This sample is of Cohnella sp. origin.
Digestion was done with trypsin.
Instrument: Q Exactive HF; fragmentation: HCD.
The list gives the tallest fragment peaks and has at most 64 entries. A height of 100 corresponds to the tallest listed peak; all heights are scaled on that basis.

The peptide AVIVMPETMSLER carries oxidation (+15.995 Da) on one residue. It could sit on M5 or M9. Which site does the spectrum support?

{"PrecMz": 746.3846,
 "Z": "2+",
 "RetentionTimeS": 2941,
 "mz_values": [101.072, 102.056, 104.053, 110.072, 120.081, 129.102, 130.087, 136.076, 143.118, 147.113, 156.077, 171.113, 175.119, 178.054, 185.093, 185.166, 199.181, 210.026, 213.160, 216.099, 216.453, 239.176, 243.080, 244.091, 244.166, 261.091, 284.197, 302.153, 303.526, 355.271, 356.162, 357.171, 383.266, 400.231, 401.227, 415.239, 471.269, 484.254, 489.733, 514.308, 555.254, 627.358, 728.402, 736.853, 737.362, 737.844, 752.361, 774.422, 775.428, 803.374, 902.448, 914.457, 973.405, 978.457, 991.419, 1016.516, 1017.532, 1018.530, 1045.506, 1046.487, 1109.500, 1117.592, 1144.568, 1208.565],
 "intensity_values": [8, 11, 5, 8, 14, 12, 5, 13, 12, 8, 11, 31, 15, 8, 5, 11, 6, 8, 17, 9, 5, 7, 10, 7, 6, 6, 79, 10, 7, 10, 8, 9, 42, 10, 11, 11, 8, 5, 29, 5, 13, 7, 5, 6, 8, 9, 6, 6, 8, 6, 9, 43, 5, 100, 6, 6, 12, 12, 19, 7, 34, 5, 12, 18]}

Site: M9. Peptide: AVIVMPETM(+15.99)SLER. Fits M9, not M5: y8++ at 489.733, y6 at 752.361 and y8 at 978.457.

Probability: 99%
Matched peaks: 175.12 is y1 | 752.36 is y6 | 978.46 is y8 | 489.73 is y8++ | 1109.50 is y9 | 555.25 is y9++ | 1208.57 is y10 | 171.11 is b2 | 284.20 is b3 | 383.27 is b4 | 514.31 is b5 | 914.46 is y8-CH4SO | 1045.51 is y9-CH4SO | 1144.57 is y10-CH4SO | 143.12 is a2 | 355.27 is a4 | 185.17 is internal VI-CO | 213.16 is internal VI | 102.06 is immonium E | 104.05 is immonium M